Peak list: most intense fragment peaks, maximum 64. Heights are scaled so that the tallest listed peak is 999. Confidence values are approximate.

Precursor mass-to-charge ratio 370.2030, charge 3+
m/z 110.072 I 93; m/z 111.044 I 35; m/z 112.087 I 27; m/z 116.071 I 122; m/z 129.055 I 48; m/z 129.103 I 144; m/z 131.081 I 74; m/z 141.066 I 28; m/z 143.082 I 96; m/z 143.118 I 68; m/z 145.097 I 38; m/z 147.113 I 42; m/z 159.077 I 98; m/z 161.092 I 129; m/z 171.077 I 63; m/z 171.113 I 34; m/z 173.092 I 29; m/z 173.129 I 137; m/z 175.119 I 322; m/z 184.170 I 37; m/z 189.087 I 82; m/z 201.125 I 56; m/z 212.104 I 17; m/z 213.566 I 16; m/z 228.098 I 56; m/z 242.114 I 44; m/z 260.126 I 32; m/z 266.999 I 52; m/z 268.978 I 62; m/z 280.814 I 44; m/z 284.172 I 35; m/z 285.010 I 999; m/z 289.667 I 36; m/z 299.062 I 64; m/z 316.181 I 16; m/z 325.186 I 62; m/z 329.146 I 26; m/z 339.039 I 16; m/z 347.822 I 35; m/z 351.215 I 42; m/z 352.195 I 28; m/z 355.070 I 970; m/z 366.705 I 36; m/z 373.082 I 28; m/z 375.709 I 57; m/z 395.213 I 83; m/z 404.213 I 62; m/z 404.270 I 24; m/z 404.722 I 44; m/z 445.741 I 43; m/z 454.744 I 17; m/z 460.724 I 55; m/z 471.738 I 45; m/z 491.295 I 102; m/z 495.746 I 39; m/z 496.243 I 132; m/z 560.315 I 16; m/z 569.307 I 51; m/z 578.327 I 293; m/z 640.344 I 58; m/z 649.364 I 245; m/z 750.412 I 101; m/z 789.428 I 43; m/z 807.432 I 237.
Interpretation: ISTGTASSTKR [firm]
Elemental formula: C44H81N15O18
Theoretical neutral mass: 1107.5884 Da
Precursor mass error: -1.1 ppm
Stretches of unproven order: I1-S2, S8-K10
Annotated peaks:
y1 +R: 175.119
y4 +STK: 491.295
y5 +S: 578.327
y5(2+): 289.667
y6 +A: 649.364
y6(2+): 325.186
y7 +T: 750.412
y7(2+): 375.709
y8 +G: 807.432
y9(2+) +T: 454.744
b2 +IS: 201.125
y5-H2O: 560.315
y6-H2O(2+): 316.181
y7-H2O(2+): 366.705
y8-H2O: 789.428
y8-H2O(2+): 395.213
y9-H2O(2+): 445.741
a2: 173.129
int(TGT-H2O): 242.114
int(TGT): 260.126
int(SSTK): 404.213
R-NH3 immonium: 112.087

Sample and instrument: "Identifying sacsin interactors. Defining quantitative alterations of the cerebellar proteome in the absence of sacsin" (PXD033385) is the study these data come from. Organisms in this study: Homo sapiens and Mus musculus. Experimental condition: strain: SH-SY5Y; material: SH-SY5Y cells differentiated into neurons; genotype: wild type; treatment: anti-sacsin immunoprecipitation; extract: sacsin immunoprecipitation eluate; method: Q Exactive HF. The proteins were cleaved with trypsin. The fragments were produced by HCD.